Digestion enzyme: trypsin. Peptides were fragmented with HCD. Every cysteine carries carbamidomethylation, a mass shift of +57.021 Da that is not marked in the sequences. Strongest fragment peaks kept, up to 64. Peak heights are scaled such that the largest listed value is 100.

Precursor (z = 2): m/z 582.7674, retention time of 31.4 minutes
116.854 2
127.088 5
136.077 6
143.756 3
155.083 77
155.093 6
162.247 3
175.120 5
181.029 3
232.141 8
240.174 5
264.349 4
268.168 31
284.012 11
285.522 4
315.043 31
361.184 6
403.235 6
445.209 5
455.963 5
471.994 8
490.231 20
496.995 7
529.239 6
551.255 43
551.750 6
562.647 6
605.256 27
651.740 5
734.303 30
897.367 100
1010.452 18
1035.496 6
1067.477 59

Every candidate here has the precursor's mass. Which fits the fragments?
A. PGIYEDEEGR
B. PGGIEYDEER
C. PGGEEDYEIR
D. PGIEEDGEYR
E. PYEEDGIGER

Best fit: A

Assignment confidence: 99%
Peak annotations: 897.367 -> y7; 155.083 -> b2; 1067.477 -> y9; 268.168 -> b3; 734.303 -> y6; 605.256 -> y5; 490.231 -> y4; 1010.452 -> y8; 232.141 -> y2; 136.077 -> immonium Y; 361.184 -> y3; 175.120 -> y1; 127.088 -> a2; 240.174 -> a3